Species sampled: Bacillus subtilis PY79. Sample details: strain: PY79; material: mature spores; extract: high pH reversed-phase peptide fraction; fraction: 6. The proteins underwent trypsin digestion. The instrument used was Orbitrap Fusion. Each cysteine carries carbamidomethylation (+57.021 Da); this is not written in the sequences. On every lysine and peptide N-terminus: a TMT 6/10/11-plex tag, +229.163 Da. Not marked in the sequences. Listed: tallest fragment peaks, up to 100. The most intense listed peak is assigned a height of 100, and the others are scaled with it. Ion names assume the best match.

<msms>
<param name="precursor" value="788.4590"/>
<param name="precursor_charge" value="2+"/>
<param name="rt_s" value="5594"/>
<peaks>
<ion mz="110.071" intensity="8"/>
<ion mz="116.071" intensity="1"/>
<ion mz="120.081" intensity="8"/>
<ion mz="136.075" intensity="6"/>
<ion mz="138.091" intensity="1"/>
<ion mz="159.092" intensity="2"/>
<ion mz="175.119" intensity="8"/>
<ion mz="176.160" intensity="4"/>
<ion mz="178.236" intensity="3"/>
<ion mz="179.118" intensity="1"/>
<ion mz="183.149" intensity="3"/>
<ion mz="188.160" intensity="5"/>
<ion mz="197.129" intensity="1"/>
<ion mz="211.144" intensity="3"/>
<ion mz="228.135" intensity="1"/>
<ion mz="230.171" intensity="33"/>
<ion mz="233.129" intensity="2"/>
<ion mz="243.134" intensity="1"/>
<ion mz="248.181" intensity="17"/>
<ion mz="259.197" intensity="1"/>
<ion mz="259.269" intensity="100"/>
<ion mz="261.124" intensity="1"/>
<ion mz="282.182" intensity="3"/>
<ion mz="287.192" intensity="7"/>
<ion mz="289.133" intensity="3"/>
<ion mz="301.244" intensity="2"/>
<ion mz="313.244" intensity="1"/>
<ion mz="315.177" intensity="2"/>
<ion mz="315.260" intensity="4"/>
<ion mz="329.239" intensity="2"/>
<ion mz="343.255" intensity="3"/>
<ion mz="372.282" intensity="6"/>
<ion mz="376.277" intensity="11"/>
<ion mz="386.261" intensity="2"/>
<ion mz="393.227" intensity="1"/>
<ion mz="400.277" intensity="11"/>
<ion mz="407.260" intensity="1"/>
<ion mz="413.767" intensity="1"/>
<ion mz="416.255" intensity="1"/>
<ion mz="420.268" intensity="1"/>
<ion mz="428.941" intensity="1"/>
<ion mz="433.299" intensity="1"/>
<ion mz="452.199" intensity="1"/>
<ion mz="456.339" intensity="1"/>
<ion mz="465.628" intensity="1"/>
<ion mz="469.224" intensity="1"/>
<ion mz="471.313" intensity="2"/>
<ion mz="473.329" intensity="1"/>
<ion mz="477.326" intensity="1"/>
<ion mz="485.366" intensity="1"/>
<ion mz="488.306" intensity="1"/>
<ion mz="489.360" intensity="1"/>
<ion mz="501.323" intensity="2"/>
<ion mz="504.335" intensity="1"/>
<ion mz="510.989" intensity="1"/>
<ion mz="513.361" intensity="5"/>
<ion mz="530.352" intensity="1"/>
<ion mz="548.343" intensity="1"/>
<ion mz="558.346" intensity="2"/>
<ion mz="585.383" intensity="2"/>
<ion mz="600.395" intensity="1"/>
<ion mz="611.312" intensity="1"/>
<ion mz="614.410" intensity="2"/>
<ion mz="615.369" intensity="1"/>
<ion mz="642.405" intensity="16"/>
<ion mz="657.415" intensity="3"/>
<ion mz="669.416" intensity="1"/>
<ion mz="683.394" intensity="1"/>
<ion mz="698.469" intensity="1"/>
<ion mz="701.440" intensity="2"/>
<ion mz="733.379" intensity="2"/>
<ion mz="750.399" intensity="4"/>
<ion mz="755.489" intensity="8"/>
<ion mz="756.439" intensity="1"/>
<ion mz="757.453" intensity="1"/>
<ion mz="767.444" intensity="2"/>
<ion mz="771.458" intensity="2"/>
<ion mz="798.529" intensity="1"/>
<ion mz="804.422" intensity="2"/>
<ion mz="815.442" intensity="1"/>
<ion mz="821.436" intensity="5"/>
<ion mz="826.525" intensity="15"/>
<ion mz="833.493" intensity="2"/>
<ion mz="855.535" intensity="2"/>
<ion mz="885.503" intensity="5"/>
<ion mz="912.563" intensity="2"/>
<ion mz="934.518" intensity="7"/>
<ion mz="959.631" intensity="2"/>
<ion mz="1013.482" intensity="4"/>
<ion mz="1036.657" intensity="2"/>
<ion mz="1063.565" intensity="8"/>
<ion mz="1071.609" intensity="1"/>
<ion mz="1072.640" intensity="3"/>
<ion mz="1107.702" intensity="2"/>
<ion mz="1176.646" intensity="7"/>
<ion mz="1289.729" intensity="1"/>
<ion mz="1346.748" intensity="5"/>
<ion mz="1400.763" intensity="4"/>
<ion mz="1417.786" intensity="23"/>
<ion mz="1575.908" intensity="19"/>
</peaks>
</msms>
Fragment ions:
136.075  imm. Y
175.119  y1
230.171  tag ion
259.197  a1
282.182  IAP internal
287.192  b1
289.133  y2-NH3
372.282  a2
400.277  b2
452.199  y3-NH3
469.224  y3
485.366  a3
513.361  b3
614.410  a4
642.405  b4
733.379  y6-NH3
750.399  y6
755.489  b5
798.529  a6
821.436  y7
826.525  b6
934.518  y8
1036.657  b8
1063.565  y9
1107.702  b9
1176.646  y10
1289.729  y11
1575.908  prec
Plausible peptides: {"GIIEIAPLAYMR": 0.99}
Mods: only the fixed ones | Elemental formula: C70[13C]4H123N16[15N]O18S | Precursor mass error: -1.4 ppm | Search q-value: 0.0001 | Source protein: PhoH-like protein (phoH, P46343) | Location: 214-225 | Protein's organism: Bacillus subtilis | Precursor neutral mass: 1574.903 Da